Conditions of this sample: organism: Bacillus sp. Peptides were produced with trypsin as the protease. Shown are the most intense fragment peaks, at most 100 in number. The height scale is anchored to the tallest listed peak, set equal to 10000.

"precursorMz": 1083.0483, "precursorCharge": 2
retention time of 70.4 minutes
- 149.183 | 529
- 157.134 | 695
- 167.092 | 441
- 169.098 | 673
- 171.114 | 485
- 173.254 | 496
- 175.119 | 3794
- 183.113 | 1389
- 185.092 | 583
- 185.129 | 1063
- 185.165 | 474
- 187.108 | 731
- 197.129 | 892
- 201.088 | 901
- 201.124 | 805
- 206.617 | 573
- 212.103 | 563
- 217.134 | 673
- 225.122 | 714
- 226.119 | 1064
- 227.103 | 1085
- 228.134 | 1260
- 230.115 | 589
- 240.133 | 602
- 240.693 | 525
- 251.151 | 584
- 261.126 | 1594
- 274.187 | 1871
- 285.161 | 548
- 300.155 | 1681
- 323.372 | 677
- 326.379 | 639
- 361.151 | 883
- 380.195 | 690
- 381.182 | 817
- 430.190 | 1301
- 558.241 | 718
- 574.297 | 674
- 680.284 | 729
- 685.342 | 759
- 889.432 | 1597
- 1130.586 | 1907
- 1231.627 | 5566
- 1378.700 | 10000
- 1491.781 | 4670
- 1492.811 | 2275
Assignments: y1 +R = 175.119; y2 +V = 274.187; y8 = 889.432; y11 +AGI = 1130.586; y12 +T = 1231.627; y13 +F = 1378.700; y14 +I = 1491.781; internal AI-CO = 157.134; internal SV-H2O = 169.098; internal GI = 171.114; internal AI = 185.129; internal SV = 187.108; internal TAG-H2O = 212.103; internal GIG = 228.134; internal TAG = 230.115; internal DAI = 300.155; internal ENSV = 430.190
Best candidate: MSGVDAIIFTAGIGENSVEVR
Estimated confidence: high, 90%
Modifications: none
Precursor error: -0.6 ppm
Bond coverage: 7 of 20
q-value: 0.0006
Order not fixed by the main ion series: M1-I7, A11-I13, G14-E19